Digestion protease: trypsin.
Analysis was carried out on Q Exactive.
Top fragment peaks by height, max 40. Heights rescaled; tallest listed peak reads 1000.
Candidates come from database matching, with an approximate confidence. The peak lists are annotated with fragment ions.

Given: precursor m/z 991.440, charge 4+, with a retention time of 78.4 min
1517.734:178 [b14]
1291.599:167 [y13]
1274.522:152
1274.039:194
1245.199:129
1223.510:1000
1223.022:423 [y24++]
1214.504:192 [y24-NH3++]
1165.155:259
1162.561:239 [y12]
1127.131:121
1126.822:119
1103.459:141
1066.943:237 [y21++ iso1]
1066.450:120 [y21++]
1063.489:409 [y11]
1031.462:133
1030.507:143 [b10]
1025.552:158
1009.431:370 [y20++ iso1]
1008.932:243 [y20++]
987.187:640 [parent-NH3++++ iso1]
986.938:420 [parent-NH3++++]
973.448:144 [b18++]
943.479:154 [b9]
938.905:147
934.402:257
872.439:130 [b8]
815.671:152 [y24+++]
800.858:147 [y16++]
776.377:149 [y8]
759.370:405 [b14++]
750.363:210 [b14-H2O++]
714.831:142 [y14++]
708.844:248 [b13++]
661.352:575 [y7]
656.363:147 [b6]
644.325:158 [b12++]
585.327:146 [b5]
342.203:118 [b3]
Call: VIEKDASEASKEETPSEN(deam)GMNNGDHEVASEDGPSSVSK selected as M+1
Posterior probability: 0.55
Close rivals: VIEKDASEASKEETPSEN(deam)GMNN(deam)GDHEVASEDGPSSVSK, probability 0.25
Observed mass: 3961.731 Da (M+1 peak)